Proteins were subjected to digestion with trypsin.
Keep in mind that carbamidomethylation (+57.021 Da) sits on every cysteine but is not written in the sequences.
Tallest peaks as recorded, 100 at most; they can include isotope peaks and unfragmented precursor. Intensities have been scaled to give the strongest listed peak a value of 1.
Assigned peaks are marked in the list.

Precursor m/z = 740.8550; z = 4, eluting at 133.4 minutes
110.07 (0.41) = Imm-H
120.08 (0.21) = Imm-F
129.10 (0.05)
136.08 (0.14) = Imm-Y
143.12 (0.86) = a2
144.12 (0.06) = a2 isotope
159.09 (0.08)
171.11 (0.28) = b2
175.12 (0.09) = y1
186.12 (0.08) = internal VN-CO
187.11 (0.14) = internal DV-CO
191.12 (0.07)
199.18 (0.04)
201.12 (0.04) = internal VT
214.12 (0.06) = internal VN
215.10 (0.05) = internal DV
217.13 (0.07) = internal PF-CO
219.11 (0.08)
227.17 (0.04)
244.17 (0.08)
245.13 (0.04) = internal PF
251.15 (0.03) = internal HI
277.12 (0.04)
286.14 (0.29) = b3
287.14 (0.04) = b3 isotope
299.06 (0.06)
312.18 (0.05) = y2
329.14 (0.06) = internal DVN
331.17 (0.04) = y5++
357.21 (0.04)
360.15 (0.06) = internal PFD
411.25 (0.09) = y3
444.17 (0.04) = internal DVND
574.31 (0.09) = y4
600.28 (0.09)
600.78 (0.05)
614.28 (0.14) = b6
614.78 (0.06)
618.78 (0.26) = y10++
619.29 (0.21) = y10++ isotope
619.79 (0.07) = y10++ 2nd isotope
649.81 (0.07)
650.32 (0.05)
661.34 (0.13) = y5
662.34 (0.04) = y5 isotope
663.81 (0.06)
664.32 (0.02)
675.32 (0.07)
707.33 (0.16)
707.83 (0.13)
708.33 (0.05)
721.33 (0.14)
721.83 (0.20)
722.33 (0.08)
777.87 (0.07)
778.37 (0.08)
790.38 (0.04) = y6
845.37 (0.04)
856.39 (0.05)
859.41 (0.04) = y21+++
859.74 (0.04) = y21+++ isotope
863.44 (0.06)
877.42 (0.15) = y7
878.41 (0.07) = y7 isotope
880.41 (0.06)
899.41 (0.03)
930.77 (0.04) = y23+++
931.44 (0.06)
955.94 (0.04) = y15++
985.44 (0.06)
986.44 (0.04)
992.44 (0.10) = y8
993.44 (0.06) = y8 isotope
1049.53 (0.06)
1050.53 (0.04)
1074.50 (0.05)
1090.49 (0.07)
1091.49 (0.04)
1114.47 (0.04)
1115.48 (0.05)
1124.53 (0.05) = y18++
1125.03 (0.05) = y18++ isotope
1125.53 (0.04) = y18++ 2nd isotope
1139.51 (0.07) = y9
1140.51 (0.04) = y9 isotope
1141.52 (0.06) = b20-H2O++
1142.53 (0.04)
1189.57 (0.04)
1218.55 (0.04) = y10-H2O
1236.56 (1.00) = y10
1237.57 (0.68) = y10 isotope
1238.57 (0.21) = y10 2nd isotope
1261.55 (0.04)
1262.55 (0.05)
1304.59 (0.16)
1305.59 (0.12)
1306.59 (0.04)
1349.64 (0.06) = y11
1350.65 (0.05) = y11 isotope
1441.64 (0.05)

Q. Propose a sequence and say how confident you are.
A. GLDVNDVTHVFNYHIPFDSESYVHR
Confidence: very high

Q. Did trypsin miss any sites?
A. None.

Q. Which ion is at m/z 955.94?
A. m/z 955.94 is assigned as y15++, that is, the last 15 residues (FNYHIPFDSESYVHR), charge 2+.

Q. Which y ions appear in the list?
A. y1, y2, y3, y4, y5, y6, y7, y8, y9, y10, y11, y15, y18, y21 and y23.

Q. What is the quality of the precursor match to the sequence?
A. theoretical_mz=740.8545; error=+0.7 ppm.